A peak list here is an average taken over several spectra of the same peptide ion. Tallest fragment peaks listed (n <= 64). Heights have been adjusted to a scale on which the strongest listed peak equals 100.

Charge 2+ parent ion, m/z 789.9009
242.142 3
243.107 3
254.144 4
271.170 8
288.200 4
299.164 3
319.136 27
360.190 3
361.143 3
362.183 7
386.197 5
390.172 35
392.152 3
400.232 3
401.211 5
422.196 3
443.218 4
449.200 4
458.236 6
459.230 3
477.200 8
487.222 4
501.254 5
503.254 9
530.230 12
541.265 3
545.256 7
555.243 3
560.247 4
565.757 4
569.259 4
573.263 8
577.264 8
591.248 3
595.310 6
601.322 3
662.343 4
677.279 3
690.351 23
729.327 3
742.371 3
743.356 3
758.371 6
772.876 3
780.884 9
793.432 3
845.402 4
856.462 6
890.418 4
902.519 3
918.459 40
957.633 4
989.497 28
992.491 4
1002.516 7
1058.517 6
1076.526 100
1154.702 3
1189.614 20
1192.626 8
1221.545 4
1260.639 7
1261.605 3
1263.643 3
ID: GFNAISAEVLC(+57.02)ELR
Probability correct: 99%
Modifications: carbamidomethylation on C11; Theoretical neutral mass: 1577.7872 Da; Intensity explained: 67%; Order not shown by the fragments: G1-N3, E8-V9, C11-E12, L13-R14
Matched peaks:
y(9) 1076.526
y(7) 918.459
b(4) 390.172
y(8) 989.497
b(3) 319.136
y(5) 690.351
y(10) 1189.614
parent-H2O^2 780.884
b(5) 503.254
y(2)-NH3 271.170
b(6)-NH3 573.263
y(4) 577.264
b(10) 1002.516
y(11) 1260.639
a(4) 362.183
y(10)^2 595.310
y(9)-H2O 1058.517
internal NAIS 386.197
y(4)-NH3 560.247
y(2) 288.200
internal NAI 299.164

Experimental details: The sample is from Zea mays. Fragmentation used: CID.